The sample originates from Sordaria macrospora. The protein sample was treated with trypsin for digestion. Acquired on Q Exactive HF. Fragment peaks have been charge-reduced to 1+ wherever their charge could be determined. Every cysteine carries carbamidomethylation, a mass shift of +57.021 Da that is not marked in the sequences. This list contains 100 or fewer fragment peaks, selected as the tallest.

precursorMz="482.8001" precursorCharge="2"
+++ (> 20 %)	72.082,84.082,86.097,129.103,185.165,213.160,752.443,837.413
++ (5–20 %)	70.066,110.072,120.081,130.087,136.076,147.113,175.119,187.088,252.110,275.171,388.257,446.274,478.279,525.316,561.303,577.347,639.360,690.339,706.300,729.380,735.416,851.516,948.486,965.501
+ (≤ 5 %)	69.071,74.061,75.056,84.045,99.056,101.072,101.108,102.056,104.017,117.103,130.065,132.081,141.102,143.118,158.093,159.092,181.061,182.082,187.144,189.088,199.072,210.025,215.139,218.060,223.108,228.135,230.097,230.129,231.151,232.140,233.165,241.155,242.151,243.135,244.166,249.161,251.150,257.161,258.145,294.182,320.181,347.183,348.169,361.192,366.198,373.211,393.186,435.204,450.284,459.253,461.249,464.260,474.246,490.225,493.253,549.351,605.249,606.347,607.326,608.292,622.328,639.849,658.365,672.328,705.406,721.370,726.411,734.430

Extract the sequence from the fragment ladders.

Precursor (2+) at m/z 482.8001: neutral mass 963.586 Da.

The y ions, taken from the C-terminus, build up from water plus a proton (19.018):
y1 147.113: +128.095 = K
y2 275.171: +128.058 = Q
y3 388.257: +113.086 = L/I
y4 525.316: +137.059 = H
y5 639.360: +114.044 = N
y6 752.443: +113.083 = L/I
y7 851.516: +99.073 = V
From the final y ion to the whole peptide (MH+): 113.08 = L/I

Reading the b ions from the N-terminus, with a proton (1.007) as the start:
b2 213.160: +212.153 = possibly L/I + V
b? 577.347: +364.187 = residues left unassigned
Beyond the last b ion, up to the whole peptide (MH+, less water): 369.24 = residues left unassigned

The peptide in the match is IVINHLQK, at 963.587 Da by calculation. The ladders do not distinguish L from I.

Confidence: very strong
Peaks accounted for: 72.082 is immonium V, 84.045 is immonium Q-NH3, 84.082 is immonium K-NH3, 86.097 is immonium L/I, 101.072 is immonium Q, 101.108 is immonium K, 110.072 is immonium H, 129.103 is y1-H2O, 130.087 is y1-NH3, 147.113 is y1, 185.165 is a2, 213.160 is b2, 228.135 is int. IN, 242.151 is int. LQ, 251.150 is int. HL, 252.110 is int. NH, 257.161 is y2-H2O, 258.145 is y2-NH3, 275.171 is y2, 320.181 is y5++, 388.257 is y3, 464.260 is int. VINH, 478.279 is int. INHL, 493.253 is int. NHLQ, 525.316 is y4, 549.351 is a5, 577.347 is b5, 622.328 is y5-NH3, 639.360 is y5, 735.416 is y6-NH3, 752.443 is y6, 851.516 is y7